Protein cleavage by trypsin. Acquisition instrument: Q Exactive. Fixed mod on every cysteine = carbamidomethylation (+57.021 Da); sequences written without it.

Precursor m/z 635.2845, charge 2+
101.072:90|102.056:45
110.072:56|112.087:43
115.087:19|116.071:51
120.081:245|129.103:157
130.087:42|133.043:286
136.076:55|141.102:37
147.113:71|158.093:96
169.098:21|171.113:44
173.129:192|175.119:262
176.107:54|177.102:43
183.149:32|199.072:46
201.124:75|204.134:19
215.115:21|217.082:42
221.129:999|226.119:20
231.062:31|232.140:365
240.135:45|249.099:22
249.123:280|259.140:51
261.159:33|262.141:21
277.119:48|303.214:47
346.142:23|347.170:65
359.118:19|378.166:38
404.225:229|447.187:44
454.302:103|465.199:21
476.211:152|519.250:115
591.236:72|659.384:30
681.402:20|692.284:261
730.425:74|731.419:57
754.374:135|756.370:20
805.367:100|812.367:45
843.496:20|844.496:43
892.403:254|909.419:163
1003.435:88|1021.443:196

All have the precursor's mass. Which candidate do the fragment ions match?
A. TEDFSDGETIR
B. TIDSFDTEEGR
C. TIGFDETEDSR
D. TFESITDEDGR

The answer is D.

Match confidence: firm, 99%
Annotated peaks:
y1	175.119
y2	232.140
y3	347.170
y4	476.211
y5	591.236
y6	692.284
y7	805.367
y8	892.403
y9	1021.443
b2	249.123
b3	378.166
b4	465.199
y1-NH3	158.093
y2-NH3	215.115
y9-H2O	1003.435
b4-H2O	447.187
a2	221.129
internal SI-CO	173.129
internal ES-H2O	199.072
internal SI	201.124
internal ES	217.082
internal FE	277.119
imm. E	102.056
imm. R-NH3	112.087
imm. F	120.081